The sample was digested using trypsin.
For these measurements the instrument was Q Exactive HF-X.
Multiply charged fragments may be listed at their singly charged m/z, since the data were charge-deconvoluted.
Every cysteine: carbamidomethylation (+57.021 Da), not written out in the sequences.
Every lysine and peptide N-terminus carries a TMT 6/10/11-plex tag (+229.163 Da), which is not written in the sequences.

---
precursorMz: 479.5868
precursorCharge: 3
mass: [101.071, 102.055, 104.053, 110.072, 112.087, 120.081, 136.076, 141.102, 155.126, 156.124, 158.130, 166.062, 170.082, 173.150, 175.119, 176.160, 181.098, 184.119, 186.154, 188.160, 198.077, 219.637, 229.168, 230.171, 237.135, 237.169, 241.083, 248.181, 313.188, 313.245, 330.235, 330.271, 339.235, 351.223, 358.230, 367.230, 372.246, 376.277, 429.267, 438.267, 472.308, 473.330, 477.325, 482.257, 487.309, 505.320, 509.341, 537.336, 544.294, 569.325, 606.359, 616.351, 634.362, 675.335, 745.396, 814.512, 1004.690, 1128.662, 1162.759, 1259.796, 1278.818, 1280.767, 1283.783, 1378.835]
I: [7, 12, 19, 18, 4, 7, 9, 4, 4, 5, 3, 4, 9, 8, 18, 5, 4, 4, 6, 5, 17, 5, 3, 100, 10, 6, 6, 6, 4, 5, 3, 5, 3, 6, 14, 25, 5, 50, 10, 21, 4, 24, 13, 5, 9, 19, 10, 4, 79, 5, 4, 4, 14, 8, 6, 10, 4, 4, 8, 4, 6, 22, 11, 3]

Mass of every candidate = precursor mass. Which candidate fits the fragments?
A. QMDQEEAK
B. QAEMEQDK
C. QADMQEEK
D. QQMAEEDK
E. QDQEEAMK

Choice C (QADMQEEK). Per candidate, the matched b and y ions number 2 for A, 3 for B, 7 for C, 2 for D and 2 for E.

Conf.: 0.99
What each peak is:
230.171	tag ion
544.294	b3
376.277	y1
104.053	imm. M
505.320	y2
634.362	y3
358.230	b1
102.055	imm. E
429.267	b2
487.309	y2-18
675.335	b4
101.071	imm. Q
745.396	y4-17
616.351	y3-18
330.235	a1